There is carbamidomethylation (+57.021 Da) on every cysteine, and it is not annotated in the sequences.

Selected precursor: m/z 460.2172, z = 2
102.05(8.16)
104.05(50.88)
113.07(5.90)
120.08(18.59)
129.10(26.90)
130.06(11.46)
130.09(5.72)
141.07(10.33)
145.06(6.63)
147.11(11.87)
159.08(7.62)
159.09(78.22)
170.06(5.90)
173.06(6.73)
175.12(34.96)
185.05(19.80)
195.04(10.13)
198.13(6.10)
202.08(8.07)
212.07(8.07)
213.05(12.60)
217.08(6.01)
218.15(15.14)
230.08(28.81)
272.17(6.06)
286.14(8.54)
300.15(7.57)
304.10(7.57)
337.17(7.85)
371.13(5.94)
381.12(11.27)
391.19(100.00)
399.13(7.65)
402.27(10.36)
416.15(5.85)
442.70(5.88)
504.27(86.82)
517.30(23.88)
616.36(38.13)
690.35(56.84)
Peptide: DNWLSER, 0.95
Modified residues: none | Cleavages seen: 4 of 6 | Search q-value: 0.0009 | Source protein: Leucine-rich repeat flightless-interacting protein 2-like (LOC116294515, A0A6P8HS56) | Protein positions: 193-199 | Observed mass: 918.420 Da | Order not fixed by the main ion series: D1-N2, S5-E6
Matched peaks: 102.05 E immonium, 159.09 W immonium, 175.12 y1, 202.08 a2, 212.07 b2-18, 213.05 b2-17, 217.08 int. SE, 230.08 b2, 337.17 y5-17(2+), 391.19 y3, 399.13 b3-17, 416.15 b3, 504.27 y4, 690.35 y5

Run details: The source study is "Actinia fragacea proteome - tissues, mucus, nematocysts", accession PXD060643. The sample material stems from Actinia fragacea. Sample details: extract: SDT buffer protein extract, trypsin digest. Protein cleavage by trypsin. The mass spectrometer was Q Exactive HF.